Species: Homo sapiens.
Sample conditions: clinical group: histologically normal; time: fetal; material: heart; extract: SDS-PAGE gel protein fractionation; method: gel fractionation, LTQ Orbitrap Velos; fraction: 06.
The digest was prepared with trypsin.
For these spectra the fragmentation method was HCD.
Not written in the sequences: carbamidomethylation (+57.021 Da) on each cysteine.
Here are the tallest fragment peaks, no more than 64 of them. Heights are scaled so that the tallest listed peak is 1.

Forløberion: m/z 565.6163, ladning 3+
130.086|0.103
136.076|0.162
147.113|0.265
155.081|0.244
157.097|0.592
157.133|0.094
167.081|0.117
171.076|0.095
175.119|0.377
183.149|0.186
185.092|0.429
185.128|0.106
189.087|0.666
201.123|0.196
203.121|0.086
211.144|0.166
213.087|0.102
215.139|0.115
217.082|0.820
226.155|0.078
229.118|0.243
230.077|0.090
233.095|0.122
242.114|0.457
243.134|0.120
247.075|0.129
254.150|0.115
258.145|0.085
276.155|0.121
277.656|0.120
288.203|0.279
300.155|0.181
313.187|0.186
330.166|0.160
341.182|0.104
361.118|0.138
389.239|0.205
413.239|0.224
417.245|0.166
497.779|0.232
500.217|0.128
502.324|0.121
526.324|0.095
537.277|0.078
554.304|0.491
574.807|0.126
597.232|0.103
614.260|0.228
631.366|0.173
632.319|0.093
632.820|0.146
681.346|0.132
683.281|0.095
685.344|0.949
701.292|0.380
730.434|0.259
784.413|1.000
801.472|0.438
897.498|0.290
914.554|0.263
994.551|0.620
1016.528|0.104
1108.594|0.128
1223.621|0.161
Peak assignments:
  784.413 y6+
  685.344 y5+
  994.551 y8+
  157.097 a2+
  554.304 y4+
  242.114 b3+
  185.092 b2+
  701.292 b7+
  175.119 y1+
  897.498 y7+
  288.203 y2+
  155.081 int(PG)
  497.779 y8++
  614.260 int(PGVMDN)
  183.149 int(PL-CO)
  313.187 a4+
  417.245 y3+
  211.144 int(PL)
  1223.621 y10+
  361.118 int(MDN)
  247.075 int(MD)
  1108.594 y9+
  500.217 int(PGVMD)
  277.656 y4++
  243.134 int(Q(deam)L)
  167.081 b2-H2O+
  215.139 int(Q(deam)L-CO)
  254.150 int(PGV)
  341.182 b4+
  683.281 b7-H2O+
  230.077 int(DN)
  537.277 y4-NH3+
Interpretation: SPGVMDNPLVMHQ(deam)LR
How sure: 99%
Close rivals: -
Formula: C72H119N21O22S2
Mass error: -0.5 ppm
Matched intensity: 59%
From protein: Myosin-7 (MYH7, P12883)
Taxon: Homo sapiens
Precursor neutral mass: 1693.827 Da